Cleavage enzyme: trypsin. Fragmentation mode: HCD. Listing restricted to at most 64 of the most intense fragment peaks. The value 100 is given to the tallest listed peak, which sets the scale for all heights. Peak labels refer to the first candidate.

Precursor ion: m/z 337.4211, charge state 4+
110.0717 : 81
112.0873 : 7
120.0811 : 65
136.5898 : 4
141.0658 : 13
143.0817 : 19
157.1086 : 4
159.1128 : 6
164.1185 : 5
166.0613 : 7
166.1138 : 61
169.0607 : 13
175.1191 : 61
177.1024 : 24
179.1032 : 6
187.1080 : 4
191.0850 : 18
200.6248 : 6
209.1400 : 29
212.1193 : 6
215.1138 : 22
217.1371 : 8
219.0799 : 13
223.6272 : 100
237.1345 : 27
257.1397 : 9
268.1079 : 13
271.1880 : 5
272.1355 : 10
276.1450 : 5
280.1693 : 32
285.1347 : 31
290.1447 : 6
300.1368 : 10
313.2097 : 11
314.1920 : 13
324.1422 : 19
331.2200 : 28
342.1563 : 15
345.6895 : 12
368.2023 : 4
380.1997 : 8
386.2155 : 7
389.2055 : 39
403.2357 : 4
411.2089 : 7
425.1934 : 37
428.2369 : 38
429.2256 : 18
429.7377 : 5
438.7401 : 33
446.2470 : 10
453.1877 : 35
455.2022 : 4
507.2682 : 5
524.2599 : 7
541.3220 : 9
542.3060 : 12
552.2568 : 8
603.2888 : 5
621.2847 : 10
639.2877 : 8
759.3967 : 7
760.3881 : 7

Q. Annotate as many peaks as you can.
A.
110.07,imm H
112.09,imm R-NH3
120.08,imm F
157.11,y1-H2O
159.11,int VS-CO
166.11,y2++
169.06,b2-H2O
175.12,y1
187.11,int VS
191.09,int SM-CO
209.14,int HV-CO
215.11,y3-NH3++
219.08,int SM
223.63,y3++
237.13,int HV
257.14,int FH-CO
272.14,int N(+0.98)R
280.17,y4++
285.13,int FH
313.21,y2-H2O
314.19,y2-NH3
331.22,y2
342.16,int GFH
345.69,y5++
380.20,y6-H2O++
389.21,y6++
428.24,y3-H2O
429.74,y7-H2O++
438.74,y7++
446.25,y3
453.19,b4-H2O
507.27,y8++
541.32,y4-H2O
542.31,y4-NH3
552.26,b5-H2O
639.29,b6-H2O
759.40,y6-H2O

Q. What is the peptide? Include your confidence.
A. EGFHVSMLN(+0.98)RR (firm)